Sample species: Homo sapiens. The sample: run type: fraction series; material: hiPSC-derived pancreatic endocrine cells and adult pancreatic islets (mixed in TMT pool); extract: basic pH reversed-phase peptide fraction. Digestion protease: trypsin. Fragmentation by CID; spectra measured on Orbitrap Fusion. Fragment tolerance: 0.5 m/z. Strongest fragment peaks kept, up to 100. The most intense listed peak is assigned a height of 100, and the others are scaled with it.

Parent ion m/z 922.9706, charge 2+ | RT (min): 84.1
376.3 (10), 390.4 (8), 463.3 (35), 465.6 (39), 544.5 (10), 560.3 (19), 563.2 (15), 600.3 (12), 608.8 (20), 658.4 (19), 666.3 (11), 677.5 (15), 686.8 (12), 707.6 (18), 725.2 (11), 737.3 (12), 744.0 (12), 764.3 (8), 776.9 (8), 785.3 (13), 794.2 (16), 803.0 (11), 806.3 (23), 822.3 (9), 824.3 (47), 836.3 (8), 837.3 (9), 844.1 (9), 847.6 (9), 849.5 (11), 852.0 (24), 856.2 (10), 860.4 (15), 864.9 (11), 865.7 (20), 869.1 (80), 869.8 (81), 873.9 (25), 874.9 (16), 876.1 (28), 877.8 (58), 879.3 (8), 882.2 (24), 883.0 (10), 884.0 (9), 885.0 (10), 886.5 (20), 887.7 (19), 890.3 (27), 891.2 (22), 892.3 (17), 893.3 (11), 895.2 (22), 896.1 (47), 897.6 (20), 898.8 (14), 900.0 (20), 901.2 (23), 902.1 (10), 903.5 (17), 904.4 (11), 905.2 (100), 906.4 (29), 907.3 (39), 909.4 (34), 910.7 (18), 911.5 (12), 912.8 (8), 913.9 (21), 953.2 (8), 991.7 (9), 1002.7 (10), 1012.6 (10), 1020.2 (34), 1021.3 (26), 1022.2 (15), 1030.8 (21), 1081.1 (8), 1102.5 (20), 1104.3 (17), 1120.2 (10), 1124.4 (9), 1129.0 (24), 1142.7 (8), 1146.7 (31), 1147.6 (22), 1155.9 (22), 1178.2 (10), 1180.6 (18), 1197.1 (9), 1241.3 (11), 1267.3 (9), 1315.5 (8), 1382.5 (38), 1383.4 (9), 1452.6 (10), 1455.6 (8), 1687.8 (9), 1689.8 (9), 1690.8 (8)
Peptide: [+229.1629]-C[+57.0215]TLC[+57.0215]QEVFDSK[+229.1629] 0.99
Mods: a TMT 6/10/11-plex tag on the N-terminus, carbamidomethylation on C1, carbamidomethylation on C4 and a TMT 6/10/11-plex tag on K11
Chemical formula: C73[13C]8H131N17[15N]2O25S2
Explained intensity: 12%
Cleavages seen: 9 of 10
Neutral mass: 1843.927 Da
Order taken from the database: T2-L3
Peak identities: [(376.3, "y1+"), (463.3, "y2+"), (725.2, "y4+"), (764.3, "b4+"), (824.3, "y5+"), (913.9, "prec-H2O++"), (953.2, "y6+"), (1120.2, "b7+"), (1241.3, "y8+"), (1267.3, "b8+"), (1382.5, "b9+"), (1383.4, "b9+ M+1"), (1452.6, "b10-NH3+"), (1455.6, "y10+")]